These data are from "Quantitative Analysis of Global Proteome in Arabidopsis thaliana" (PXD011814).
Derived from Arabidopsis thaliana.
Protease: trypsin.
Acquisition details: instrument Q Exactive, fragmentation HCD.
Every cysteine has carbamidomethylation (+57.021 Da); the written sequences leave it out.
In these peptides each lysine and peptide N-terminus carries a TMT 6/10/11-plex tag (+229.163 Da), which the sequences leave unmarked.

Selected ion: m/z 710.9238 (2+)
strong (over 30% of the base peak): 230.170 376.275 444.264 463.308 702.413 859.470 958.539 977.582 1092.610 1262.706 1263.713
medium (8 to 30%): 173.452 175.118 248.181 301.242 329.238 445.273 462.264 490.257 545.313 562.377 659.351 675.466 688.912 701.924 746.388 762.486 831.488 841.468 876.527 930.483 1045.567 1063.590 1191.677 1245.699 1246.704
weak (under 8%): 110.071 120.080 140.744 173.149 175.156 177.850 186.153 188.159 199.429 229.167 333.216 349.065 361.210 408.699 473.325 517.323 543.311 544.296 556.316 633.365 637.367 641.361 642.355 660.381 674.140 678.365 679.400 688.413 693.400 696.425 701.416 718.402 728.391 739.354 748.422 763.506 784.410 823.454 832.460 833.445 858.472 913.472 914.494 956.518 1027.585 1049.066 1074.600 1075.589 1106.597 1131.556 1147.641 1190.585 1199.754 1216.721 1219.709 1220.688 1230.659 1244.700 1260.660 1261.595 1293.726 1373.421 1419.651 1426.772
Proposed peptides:
- VDTNSLVSK (confidence 99%)
Mods: only the fixed ones | Mass error: -0.6 ppm | Order taken from the database: none
Fragment annotation:
- 376.275: y1 +K
- 463.308: y2 +S
- 562.377: y3 +V
- 675.466: y4 +L
- 762.486: y5 +S
- 876.527: y6 +N
- 977.582: y7 +T
- 1092.610: y8 +D
- 329.238: b1 +V
- 444.264: b2 +D
- 545.313: b3 +T
- 659.351: b4 +N
- 746.388: b5 +S
- 859.470: b6 +L
- 958.539: b7 +V
- 1045.567: b8 +S
- 1074.600: y8-H2O
- 1075.589: y8-NH3
- 841.468: b6-H2O
- 301.242: a1
- 517.323: a3
- 701.924: precursor-H2O^2
- 702.413: precursor-NH3^2
- 230.170: whole tag